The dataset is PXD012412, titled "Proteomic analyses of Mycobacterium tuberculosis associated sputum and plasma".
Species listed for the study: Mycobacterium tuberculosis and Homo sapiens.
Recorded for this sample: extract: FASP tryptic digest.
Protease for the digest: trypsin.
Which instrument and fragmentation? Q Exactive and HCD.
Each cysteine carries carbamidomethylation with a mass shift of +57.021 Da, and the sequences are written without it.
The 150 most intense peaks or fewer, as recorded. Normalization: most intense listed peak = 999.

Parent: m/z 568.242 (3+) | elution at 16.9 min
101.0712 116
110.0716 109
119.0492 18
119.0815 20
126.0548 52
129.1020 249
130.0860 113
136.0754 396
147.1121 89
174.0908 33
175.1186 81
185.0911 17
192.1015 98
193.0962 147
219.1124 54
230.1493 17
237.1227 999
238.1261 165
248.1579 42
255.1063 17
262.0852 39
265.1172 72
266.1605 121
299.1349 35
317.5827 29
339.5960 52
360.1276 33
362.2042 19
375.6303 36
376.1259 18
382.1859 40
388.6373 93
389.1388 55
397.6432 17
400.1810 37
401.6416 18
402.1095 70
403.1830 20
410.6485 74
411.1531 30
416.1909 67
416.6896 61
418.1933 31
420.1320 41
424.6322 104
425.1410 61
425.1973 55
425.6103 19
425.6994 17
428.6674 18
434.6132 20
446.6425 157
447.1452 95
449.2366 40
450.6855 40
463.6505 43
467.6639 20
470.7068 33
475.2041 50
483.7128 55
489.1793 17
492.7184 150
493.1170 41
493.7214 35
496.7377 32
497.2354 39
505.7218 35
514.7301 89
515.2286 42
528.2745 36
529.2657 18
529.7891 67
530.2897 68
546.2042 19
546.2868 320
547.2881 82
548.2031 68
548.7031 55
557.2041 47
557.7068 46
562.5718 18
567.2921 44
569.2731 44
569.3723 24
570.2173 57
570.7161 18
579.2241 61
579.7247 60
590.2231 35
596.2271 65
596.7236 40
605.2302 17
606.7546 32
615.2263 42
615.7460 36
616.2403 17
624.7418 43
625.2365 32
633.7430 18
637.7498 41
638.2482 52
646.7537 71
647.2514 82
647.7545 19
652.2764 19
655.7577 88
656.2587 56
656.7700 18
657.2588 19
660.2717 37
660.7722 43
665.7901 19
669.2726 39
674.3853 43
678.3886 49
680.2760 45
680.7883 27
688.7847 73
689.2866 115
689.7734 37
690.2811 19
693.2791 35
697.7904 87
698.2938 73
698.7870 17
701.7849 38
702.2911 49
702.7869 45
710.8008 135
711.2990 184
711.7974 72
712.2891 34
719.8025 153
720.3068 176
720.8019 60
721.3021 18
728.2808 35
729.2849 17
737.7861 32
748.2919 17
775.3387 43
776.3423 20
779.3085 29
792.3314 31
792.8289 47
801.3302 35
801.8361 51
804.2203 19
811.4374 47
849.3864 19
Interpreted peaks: 147.1121 (y1 +K), 248.1579 (y2 +T), 362.2042 (y3 +N), 449.2366 (y4 +S), 546.2868 (y5 +P), 674.3853 (y6 +K), 811.4374 (y7 +H), 669.2726 (y11²⁺), 719.8025 (y12²⁺ +T), 801.3302 (y13²⁺ +Y), 265.1172 (b2 +TY), 579.2241 (b9²⁺), 728.2808 (b12²⁺ +PSN), 129.1020 (y1-H2O), 130.0860 (y1-NH3), 230.1493 (y2-H2O), 528.2745 (y5-H2O), 529.2657 (y5-NH3), 660.2717 (y11-H2O²⁺), 660.7722 (y11-NH3²⁺), 710.8008 (y12-H2O²⁺), 711.2990 (y12-NH3²⁺), 792.3314 (y13-H2O²⁺), 792.8289 (y13-NH3²⁺), 570.2173 (b9-H2O²⁺), 237.1227 (a2), 562.5718 (p-NH3³⁺), 185.0911 (internal PS), 262.0852 (internal TC), 266.1605 (internal HK), 299.1349 (internal PSN), 376.1259 (internal TCN), 400.1810 (internal PSNT), 110.0716 (immonium H), 136.0754 (immonium Y), 238.1261 (a2 isotope), 547.2881 (y5 isotope), 570.7161 (b9-H2O²⁺ isotope), 579.7247 (b9²⁺ isotope), 711.7974 (y12-NH3²⁺ isotope), 720.3068 (y12²⁺ isotope), 720.8019 (y12²⁺ 2nd isotope), 721.3021 (y12²⁺ 3rd isotope), 801.8361 (y13²⁺ isotope)
Assignment: TYTCNVDHKPSNTK and a calcium ion in place of two protons (+37.947 Da), position not fixed by the fragments [0.90]
Precursor neutral mass: 1701.704 Da